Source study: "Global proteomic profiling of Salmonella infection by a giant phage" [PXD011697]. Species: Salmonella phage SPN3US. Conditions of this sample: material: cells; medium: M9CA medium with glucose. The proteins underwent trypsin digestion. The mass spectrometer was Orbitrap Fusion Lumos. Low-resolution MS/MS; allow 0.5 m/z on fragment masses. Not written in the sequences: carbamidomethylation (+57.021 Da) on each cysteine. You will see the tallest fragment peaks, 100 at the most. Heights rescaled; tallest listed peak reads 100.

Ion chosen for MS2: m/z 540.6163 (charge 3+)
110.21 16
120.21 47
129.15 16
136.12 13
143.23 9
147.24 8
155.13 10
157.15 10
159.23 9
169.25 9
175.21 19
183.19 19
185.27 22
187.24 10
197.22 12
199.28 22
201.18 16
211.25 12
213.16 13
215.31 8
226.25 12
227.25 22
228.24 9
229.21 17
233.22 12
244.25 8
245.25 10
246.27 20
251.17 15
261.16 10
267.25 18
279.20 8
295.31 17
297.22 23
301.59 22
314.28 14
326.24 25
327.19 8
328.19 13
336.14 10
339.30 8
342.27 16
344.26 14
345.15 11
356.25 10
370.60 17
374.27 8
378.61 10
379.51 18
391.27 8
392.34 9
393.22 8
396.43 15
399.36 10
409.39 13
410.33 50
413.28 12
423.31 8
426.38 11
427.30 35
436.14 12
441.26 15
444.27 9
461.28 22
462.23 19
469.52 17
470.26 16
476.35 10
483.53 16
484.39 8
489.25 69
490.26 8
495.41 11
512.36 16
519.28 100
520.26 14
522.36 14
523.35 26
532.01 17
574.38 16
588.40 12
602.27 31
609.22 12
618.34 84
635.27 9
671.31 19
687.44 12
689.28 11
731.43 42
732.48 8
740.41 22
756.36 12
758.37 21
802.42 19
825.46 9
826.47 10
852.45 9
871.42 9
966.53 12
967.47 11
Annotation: [(175.21, "y1"), (246.27, "y2"), (462.23, "y4"), (519.28, "y5"), (618.34, "y6"), (731.43, "y7"), (155.13, "b2"), (326.24, "b4"), (489.25, "b5"), (602.27, "b6"), (689.28, "b7"), (157.15, "y1-H2O"), (444.27, "y4-H2O"), (671.31, "b7-H2O"), (136.12, "imm. Y"), (490.26, "b5 isotope"), (520.26, "y5 isotope"), (732.48, "y7 isotope")]
Possible identities: {"[+26.0157]-AGGNYLSSLLVGSEAR": "highly likely"}
Calculated monoisotopic mass: 1618.8315 Da
Explained intensity: 30%
Cleavages seen: 11 of 15
Residues whose order the peaks leave open: A1-G2, G3-N4, S8-L9, S13-E14